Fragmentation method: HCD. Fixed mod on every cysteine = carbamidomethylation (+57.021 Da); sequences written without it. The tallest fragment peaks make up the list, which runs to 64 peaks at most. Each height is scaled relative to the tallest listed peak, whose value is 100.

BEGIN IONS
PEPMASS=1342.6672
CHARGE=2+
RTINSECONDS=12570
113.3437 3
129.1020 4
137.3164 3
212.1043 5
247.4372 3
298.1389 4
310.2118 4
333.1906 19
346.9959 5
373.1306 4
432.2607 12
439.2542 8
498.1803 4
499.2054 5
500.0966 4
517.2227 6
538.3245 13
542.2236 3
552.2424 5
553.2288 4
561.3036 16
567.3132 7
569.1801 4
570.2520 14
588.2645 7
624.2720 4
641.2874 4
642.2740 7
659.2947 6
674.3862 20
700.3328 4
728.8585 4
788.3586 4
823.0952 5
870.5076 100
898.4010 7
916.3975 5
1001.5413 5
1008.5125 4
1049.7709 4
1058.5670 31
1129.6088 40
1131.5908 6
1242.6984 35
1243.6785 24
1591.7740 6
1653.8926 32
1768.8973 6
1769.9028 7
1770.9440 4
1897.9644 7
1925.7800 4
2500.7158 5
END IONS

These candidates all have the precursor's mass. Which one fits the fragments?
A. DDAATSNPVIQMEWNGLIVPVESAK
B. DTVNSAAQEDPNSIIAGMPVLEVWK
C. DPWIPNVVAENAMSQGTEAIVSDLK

Option B, DTVNSAAQEDPNSIIAGMPVLEVWK. b and y ions with a match: 1 for A, 16 for B and 0 for C.

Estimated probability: 0.99
Marked peaks:
ion	m/z
y1-H2O	129.1020
internal PN	212.1043
b3-H2O	298.1389
internal PVL	310.2118
y2	333.1906
y3	432.2607
internal PVLE	439.2542
b5-H2O	499.2054
b5	517.2227
internal PVLEV	538.3245
y4	561.3036
b6-H2O	570.2520
b6	588.2645
b7-H2O	641.2874
b7-NH3	642.2740
b7	659.2947
y5	674.3862
y7	870.5076
b9-H2O	898.4010
b9	916.3975
y8	1001.5413
y9	1058.5670
y10	1129.6088
y11	1242.6984
y15	1653.8926
y16	1768.8973
y16 M+1	1769.9028
y17	1897.9644